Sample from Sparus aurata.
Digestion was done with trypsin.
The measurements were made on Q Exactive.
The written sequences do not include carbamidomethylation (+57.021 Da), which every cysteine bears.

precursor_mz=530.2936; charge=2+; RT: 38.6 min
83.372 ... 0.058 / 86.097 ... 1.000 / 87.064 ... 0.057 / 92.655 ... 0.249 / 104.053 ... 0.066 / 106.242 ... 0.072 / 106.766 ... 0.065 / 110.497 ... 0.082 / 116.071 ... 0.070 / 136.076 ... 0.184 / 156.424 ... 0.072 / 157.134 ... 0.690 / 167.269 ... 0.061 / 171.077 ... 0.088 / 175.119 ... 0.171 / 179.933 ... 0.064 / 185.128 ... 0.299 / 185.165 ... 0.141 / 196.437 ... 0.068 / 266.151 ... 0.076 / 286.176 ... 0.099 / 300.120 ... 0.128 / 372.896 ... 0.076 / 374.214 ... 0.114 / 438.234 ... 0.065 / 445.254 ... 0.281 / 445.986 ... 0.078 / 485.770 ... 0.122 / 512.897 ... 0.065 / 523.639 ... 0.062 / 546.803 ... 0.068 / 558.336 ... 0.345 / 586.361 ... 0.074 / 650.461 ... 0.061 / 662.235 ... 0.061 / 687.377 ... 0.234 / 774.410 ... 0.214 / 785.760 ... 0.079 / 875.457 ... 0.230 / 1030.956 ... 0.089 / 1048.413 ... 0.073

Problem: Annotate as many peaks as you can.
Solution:
m/z 86.10: imm. L/I
m/z 157.13: a2
m/z 175.12: y1
m/z 185.13: b2
m/z 286.18: b3
m/z 374.21: y3
m/z 438.23: y8(2+)
m/z 445.25: y4
m/z 485.77: y9-18(2+)
m/z 558.34: y5
m/z 687.38: y6
m/z 774.41: y7
m/z 875.46: y8

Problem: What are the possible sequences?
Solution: ALTSELAQAR (confidence 0.99)